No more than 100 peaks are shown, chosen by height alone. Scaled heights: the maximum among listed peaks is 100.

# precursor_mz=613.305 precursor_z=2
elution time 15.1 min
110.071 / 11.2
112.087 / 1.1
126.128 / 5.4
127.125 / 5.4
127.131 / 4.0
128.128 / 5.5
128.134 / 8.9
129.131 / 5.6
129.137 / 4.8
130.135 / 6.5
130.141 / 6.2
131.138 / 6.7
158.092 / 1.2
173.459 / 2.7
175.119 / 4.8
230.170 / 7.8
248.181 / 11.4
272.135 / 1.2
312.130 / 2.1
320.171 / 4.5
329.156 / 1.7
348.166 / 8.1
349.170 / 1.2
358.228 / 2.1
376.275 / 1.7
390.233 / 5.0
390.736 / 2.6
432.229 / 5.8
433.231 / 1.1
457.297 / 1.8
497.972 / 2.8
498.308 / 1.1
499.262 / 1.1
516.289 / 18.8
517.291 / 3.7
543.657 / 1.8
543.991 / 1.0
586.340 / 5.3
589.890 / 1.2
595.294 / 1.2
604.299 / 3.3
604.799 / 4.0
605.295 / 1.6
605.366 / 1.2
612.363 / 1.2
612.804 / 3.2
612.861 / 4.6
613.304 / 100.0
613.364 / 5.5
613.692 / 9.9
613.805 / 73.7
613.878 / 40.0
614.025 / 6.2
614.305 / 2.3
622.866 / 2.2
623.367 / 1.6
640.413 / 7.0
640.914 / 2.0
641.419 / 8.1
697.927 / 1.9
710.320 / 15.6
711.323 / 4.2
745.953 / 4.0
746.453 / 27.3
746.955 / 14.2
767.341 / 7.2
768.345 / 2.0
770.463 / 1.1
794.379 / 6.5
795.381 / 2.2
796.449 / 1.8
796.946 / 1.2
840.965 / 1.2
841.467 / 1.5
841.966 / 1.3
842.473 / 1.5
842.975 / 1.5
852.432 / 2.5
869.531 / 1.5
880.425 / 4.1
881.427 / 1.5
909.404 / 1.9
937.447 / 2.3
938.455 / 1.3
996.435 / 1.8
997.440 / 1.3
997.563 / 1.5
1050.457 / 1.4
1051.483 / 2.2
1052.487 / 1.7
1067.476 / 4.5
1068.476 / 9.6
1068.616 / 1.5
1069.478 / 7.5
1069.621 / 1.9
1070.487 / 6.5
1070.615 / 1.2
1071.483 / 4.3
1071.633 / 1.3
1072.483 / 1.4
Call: (tmt)-SDYDGIGNR
Estimated confidence: 0.99
Matched intensity: 57%
Backbone bonds with an ion: 8 of 8
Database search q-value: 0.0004
Protein match: ATP-dependent RNA helicase DDX3Y (DDX3Y, O15523)
Position in protein: 101-109
Order not fixed by the main ion series: none
Assignments: 175.119 is y1+, 516.289 is y5+, 794.379 is y7+, 909.404 is y8+, 432.229 is b2+, 595.294 is b3+, 710.320 is b4+, 767.341 is b5+, 880.425 is b6+, 937.447 is b7+, 1051.483 is b8+, 158.092 is y1-NH3+, 272.135 is y2-NH3+, 329.156 is y3-NH3+, 499.262 is y5-NH3+, 852.432 is a6+, 604.299 is p-H2O++, 613.304 is p++, 112.087 is immonium R-NH3, 230.170 is tag ion, 126.128 is reporter ion, 127.125 is reporter ion, 127.131 is reporter ion, 128.128 is reporter ion, 128.134 is reporter ion, 129.131 is reporter ion, 129.137 is reporter ion, 130.135 is reporter ion, 130.141 is reporter ion, 131.138 is reporter ion, 433.231 is b2+ isotope, 517.291 is y5+ isotope, 604.799 is p-H2O++ isotope, 605.295 is p-H2O++ 2nd isotope, 613.805 is p++ isotope, 614.305 is p++ 2nd isotope, 711.323 is b4+ isotope, 768.345 is b5+ isotope, 795.381 is y7+ isotope, 881.427 is b6+ isotope, 938.455 is b7+ isotope, 1052.487 is b8+ isotope
Likely interfering peptide: (tmt)-QVEPPAK(tmt), 2+, precursor 613.88. Ions: 376.275 is y1+, 457.297 is b2+, 586.340 is b3+, 641.419 is y4+, 770.463 is y5+, 869.531 is y6+

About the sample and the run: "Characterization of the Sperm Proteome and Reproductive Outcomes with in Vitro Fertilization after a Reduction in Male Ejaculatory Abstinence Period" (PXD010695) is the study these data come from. Sample species: Homo sapiens. Recorded for this sample: material: sperm from semen; clinical group: normal. Proteins were digested with trypsin. Tandem mass spectra were obtained on Orbitrap Fusion by means of HCD fragmentation.